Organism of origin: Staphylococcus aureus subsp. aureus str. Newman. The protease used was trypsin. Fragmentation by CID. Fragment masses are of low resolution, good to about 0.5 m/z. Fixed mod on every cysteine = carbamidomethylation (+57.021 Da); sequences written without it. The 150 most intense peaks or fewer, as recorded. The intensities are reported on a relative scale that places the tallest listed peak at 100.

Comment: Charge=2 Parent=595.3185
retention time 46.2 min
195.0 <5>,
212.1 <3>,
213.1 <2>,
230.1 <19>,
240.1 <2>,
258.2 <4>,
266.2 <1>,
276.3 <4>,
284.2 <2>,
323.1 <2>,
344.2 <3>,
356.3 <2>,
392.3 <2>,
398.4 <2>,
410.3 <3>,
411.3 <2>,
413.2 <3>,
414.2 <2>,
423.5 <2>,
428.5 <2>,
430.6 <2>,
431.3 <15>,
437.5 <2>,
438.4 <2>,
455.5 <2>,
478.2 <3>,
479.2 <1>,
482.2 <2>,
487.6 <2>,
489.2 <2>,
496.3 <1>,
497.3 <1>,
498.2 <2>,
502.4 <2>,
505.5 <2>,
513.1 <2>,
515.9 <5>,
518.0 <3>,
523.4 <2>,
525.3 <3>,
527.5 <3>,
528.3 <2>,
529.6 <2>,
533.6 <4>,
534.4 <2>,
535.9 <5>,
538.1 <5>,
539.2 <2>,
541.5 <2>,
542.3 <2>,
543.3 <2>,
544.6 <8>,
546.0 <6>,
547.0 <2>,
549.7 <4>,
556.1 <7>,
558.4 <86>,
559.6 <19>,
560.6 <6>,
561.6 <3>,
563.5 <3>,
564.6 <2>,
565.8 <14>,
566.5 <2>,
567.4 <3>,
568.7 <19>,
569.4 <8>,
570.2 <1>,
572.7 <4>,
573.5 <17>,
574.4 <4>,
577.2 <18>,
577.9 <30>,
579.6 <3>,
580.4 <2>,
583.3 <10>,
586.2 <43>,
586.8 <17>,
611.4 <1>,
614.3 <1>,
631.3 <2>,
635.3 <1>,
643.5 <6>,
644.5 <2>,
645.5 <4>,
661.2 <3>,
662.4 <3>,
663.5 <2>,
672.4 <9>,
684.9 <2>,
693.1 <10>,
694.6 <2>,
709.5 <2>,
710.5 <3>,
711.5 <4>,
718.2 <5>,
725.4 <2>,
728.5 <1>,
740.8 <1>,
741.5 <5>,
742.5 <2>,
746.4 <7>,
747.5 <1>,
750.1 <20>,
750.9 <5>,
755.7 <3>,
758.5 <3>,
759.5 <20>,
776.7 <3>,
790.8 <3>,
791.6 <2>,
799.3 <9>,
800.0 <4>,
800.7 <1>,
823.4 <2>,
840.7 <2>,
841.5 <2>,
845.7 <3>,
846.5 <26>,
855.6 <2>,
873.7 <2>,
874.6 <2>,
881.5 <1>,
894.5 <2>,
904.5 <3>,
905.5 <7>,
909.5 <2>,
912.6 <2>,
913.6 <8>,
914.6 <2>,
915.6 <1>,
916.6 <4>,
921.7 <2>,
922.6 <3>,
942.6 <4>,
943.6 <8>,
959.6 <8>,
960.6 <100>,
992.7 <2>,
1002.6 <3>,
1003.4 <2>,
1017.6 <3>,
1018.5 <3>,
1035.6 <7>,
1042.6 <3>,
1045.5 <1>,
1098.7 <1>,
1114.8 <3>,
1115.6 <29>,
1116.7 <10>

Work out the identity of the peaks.
672.4 = y5; 759.5 = y6 +S; 846.5 = y7 +S; 960.6 = y8 +N; 230.1 = b2 +TQ; 344.2 = b3 +N; 1035.6 = b9; 942.6 = y8-H2O; 943.6 = y8-NH3; 212.1 = b2-H2O; 904.5 = b8-H2O; 1017.6 = b9-H2O; 431.3 = y3 or b4; 586.2 = parent-H2O++

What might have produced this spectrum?
TQNSSIQYLK(+8.01) [0.99]

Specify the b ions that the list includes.
b2, b3 and b9.

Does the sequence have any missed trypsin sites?
Missed cleavages: none.

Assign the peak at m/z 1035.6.
m/z 1035.6, ion b9, the first 9 residues (TQNSSIQYL), charge 1+.